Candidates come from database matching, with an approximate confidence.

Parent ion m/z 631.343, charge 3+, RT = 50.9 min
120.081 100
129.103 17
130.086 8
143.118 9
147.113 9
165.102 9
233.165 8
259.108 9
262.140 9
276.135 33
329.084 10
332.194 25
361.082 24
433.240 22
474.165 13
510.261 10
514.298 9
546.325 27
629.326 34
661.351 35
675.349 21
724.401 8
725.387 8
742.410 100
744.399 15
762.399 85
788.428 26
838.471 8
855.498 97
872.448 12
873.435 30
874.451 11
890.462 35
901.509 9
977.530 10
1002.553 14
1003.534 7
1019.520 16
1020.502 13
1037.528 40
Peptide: KSNALDIIFQTDLTGQK (prob. 99%)
Modifications: none; Chemical formula: C83H138N22O28; Calculated monoisotopic mass: 1891.0051 Da; Explained intensity: 81%; Protein match: Complement C1s subcomponent (C1S, P09871); Location: 264-280; Organism: Homo sapiens
Peak assignments: 120.081 (imm(F)); 129.103 (y1-H2O); 130.086 (y1-NH3); 147.113 (y1); 276.135 (int(FQ)); 332.194 (y3); 433.240 (y4); 510.261 (y9-H2O^2); 514.298 (b5); 546.325 (y5); 629.326 (b6); 661.351 (y6); 724.401 (b7-H2O); 725.387 (b7-NH3); 742.410 (b7); 762.399 (y7); 838.471 (b8-NH3); 855.498 (b8); 872.448 (y8-H2O); 873.435 (y8-NH3); 890.462 (y8); 1002.553 (b9); 1019.520 (y9-H2O); 1020.502 (y9-NH3); 1037.528 (y9)

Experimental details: The sample under study is from Homo sapiens. Peptides were fragmented with HCD.